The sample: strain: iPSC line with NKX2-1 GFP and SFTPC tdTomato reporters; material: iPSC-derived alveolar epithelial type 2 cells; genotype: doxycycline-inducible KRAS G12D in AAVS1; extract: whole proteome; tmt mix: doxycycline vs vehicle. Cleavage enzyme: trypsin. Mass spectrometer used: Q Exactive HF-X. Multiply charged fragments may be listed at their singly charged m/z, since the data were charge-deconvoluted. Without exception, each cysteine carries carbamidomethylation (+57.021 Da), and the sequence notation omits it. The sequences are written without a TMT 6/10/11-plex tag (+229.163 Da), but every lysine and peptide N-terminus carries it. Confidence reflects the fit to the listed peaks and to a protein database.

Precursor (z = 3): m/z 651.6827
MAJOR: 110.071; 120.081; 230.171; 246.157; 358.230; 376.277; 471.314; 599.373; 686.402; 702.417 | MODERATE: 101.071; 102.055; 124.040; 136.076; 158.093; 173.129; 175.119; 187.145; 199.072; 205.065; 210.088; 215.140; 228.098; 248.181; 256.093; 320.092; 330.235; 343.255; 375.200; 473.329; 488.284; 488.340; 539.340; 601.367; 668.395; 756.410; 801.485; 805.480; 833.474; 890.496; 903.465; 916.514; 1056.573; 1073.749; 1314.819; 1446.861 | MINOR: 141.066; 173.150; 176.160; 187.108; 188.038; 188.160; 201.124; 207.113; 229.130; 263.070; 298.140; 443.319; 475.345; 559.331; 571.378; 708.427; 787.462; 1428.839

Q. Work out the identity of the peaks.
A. 101.071 imm. Q | 102.055 imm. E | 120.081 imm. F | 158.093 y1-NH3 | 173.129 internal VT-CO | 175.119 y1 | 187.145 internal TL-CO | 201.124 internal VT | 205.065 internal GM(+15.99) | 215.140 internal TL | 229.130 y2-NH3 | 230.171 intact tag | 246.157 y2 | 263.070 internal M(+15.99)D | 320.092 internal GM(+15.99)D | 330.235 a1 | 358.230 b1 | 375.200 y3 | 443.319 a2 | 471.314 b2 | 488.284 y4 | 571.378 a3 | 599.373 b3 | 601.367 y5 | 668.395 b4-H2O | 686.402 b4 | 702.417 y6 | 801.485 y7 | 805.480 a5 | 833.474 b5 | 890.496 b6 | 916.514 y8 | 1056.573 y10-CH4SO

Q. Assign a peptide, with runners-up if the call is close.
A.
#1 QLQSFGM(+15.99)DVTLLEAR - 99%